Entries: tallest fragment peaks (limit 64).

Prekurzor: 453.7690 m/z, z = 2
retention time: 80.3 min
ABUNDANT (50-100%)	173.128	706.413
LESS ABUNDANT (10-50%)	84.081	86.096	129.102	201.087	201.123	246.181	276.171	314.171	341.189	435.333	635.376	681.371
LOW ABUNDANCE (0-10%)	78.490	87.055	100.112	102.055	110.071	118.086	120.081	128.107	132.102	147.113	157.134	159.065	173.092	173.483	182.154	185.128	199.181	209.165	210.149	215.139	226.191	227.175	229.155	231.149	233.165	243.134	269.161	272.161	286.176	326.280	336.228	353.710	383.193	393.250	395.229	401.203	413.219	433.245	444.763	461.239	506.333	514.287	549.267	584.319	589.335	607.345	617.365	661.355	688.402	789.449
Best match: SLAEIFKV
Confidence in the match: very strong, 99%
Elemental formula: C43H71N9O12
Precursor error: +1.4 ppm
Intensity explained: 69%
Protein: Volume-regulated anion channel subunit LRRC8B (LRRC8B, Q6P9F7)
Location: 307-314
Neutral mass: 905.523 Da
Ions assigned: [(173.128, "a2+"), (706.413, "y6+"), (86.096, "imm. L/I"), (201.123, "b2+"), (201.087, "int. AE"), (246.181, "y2+"), (276.171, "int. FK"), (635.376, "y5+"), (84.081, "imm. K-NH3"), (314.171, "int. LAE"), (393.250, "y3+"), (506.333, "y4+"), (272.161, "b3+"), (120.081, "imm. F"), (118.086, "y1+"), (173.092, "int. AE-CO"), (401.203, "b4+"), (395.229, "b7++"), (661.355, "b6+"), (789.449, "b7+"), (229.155, "y2-NH3+"), (514.287, "b5+"), (461.239, "int. AEIF"), (215.139, "int. EI-CO"), (353.710, "y6++"), (102.055, "imm. E"), (157.134, "int. LA-CO"), (185.128, "int. LA"), (444.763, "parent-H2O++"), (688.402, "y6-H2O+"), (243.134, "int. EI"), (617.365, "y5-H2O+"), (383.193, "b4-H2O+")]

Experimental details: organism=Homo sapiens. Experimental condition: run type: fraction series; strain: SK-N-MC expressing HLA-A*02:01; material: cells; health: Ewing sarcoma; treatment: interferon gamma; dose: 100 IU/mL; time: 24 h; extract: HLA class I peptides (bb7.2 immunoprecipitation); fraction: 1. Enzyme: none (no digestion step). Instrument: Orbitrap Fusion (fragmentation by HCD).